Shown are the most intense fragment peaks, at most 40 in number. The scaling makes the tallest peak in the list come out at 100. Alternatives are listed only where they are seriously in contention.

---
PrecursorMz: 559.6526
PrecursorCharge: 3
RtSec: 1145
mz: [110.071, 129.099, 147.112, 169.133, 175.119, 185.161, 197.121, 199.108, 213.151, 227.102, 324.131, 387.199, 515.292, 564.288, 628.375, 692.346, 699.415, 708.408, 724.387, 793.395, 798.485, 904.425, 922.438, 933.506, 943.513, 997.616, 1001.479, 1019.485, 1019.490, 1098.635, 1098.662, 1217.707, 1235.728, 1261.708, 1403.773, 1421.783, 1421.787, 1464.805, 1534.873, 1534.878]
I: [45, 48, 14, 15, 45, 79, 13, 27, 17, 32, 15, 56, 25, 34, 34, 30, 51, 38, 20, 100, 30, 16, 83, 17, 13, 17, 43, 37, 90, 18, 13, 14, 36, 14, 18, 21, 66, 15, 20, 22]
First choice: no confident match
Measured neutral mass: 1675.936 Da

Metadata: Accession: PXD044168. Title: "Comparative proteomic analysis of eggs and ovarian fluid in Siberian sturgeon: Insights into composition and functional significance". Source organism: Acipenser baerii. Protease for the digest: trypsin. Acquisition was done on Orbitrap Exploris 480.